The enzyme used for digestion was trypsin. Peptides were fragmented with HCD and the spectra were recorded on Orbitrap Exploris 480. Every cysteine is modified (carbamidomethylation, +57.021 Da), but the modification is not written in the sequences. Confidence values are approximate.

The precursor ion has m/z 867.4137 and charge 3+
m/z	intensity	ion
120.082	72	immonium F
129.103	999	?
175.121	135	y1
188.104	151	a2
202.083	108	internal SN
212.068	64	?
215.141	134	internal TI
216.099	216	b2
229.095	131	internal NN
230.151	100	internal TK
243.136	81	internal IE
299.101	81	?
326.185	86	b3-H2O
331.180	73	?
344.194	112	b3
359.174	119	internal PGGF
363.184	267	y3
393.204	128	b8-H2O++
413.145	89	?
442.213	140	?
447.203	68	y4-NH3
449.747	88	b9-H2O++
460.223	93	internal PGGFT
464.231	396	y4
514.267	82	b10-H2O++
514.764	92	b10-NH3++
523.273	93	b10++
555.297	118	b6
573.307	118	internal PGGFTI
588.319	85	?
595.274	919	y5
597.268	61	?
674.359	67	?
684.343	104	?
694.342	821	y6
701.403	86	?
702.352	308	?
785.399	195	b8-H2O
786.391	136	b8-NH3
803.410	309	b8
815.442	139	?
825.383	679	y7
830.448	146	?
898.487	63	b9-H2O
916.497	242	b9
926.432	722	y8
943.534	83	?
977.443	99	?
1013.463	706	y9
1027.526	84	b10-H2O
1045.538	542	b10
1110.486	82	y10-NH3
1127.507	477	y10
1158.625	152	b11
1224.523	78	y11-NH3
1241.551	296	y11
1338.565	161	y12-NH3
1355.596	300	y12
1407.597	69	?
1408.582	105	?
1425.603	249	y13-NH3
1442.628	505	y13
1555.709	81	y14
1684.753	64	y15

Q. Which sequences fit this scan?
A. NTKPGGFTIEISNNNSTMVMTGMR
Confidence: 99%

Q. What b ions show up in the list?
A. b2, b3, b6, b8, b9, b10 and b11.

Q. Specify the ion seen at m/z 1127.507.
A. The ion observed at m/z 1127.507 is y10. It represents the last 10 residues (NSTMVMTGMR), charge 1+.